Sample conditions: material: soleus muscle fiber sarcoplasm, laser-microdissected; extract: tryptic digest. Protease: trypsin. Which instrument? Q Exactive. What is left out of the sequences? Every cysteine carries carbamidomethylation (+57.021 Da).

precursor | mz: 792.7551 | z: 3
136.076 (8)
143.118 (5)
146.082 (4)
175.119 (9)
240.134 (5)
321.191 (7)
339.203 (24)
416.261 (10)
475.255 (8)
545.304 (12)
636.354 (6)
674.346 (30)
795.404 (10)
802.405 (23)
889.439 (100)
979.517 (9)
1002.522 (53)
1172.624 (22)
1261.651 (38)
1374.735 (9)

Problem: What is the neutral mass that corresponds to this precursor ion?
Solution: (m/z − 1.00728) × 3 = 2375.243 Da.

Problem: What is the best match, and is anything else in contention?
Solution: [-17.0265]-QKVPAQQLQEAGILSQEELQR
Estimated probability: 99%

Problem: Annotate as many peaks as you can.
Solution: y1 (175.119) | b2 (240.134) | b3-H2O (321.191) | b3 (339.203) | y3 (416.261) | y4 (545.304) | y5 (674.346) | y6 (802.405) | y7 (889.439) | y8 (1002.522) | y10 (1172.624) | b12 (1261.651) | b13 (1374.735)

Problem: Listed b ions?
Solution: b2, b3, b12 and b13.

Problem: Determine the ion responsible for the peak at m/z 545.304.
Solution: Peak at m/z 545.304, assigned y4: the last 4 residues (ELQR), charge 1+.

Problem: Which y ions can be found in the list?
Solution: y1, y3, y4, y5, y6, y7, y8 and y10.

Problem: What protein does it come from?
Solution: Plectin (Plec, Q9QXS1), residues 2795 to 2815.